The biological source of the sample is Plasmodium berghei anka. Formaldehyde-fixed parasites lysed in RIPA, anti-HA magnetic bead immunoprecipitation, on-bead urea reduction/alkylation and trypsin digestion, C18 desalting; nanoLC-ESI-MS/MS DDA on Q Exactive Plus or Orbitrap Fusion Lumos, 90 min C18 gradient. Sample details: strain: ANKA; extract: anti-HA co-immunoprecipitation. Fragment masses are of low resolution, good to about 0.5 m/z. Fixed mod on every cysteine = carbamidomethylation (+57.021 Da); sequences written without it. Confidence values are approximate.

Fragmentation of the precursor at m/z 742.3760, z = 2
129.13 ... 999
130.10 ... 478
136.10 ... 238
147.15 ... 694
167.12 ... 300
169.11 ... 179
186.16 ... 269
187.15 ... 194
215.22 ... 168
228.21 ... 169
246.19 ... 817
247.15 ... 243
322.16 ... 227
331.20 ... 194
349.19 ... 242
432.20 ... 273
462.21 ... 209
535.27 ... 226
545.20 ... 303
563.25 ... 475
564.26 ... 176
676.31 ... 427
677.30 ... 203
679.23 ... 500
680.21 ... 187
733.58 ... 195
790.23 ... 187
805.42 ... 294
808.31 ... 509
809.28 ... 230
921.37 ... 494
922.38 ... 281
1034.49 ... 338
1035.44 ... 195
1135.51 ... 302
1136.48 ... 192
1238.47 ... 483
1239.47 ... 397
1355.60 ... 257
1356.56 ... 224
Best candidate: KGYTLIEGCTDVK
Conf.: near certain, 99%
Modifications: only the fixed ones
Formula: C64H106N16O22S
Monoisotopic mass: 1482.7388 Da
Share of listed intensity explained: 88%
Bonds covered: 10 of 12
Order not shown by the fragments: G8-C9, T10-D11
Peak identities:
129.13: y_1-H2O
136.10: imm. Y
147.15: y_1
169.11: b_2-NH3
186.16: b_2
228.21: y_2-H2O
246.19: y_2
331.20: b_3-H2O or y_6-H2O++
349.19: b_3
432.20: b_4-H2O
462.21: y_4
535.27: a_5
545.20: b_5-H2O
563.25: b_5
564.26: b_5 isotope
676.31: b_6
677.30: b_6 isotope
679.23: y_6
680.21: y_6 isotope
733.58: prec-H2O++
790.23: y_7-H2O
805.42: b_7
808.31: y_7
809.28: y_7 isotope
921.37: y_8
922.38: y_8 isotope
1034.49: y_9
1035.44: y_9 isotope
1135.51: y_10
1136.48: y_10 isotope
1238.47: b_11
1239.47: b_11 isotope
1355.60: y_12
1356.56: y_12 isotope